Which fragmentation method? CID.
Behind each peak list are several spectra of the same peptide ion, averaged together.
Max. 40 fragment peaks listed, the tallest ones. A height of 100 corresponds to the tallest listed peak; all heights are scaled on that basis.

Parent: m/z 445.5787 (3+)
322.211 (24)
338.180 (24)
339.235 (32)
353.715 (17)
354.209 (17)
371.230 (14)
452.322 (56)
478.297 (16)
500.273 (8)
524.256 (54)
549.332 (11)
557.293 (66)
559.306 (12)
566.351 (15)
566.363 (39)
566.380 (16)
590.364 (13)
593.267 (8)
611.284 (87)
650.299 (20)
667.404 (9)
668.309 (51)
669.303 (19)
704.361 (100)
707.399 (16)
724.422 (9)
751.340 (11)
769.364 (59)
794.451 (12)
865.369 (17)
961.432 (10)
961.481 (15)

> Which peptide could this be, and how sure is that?
KPLINTGSWYR (confidence 0.99)

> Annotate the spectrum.
y2	338.180
y3	524.256
y4	611.284
y5	668.309
y6	769.364
b3	339.235
b4	452.322
b5	566.363
b6	667.404
b7	724.422
y4-H2O	593.267
y5-H2O	650.299
y6-H2O	751.340
y7-H2O	865.369
b3-NH3	322.211
b5-NH3	549.332
b7-NH3	707.399
b7-H2O++	353.715
b7-NH3++	354.209
b8-NH3	794.451
y5 isotope	669.303

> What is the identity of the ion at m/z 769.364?
Peak m/z 769.364 -> y6: the last 6 residues (TGSWYR), charge 1+.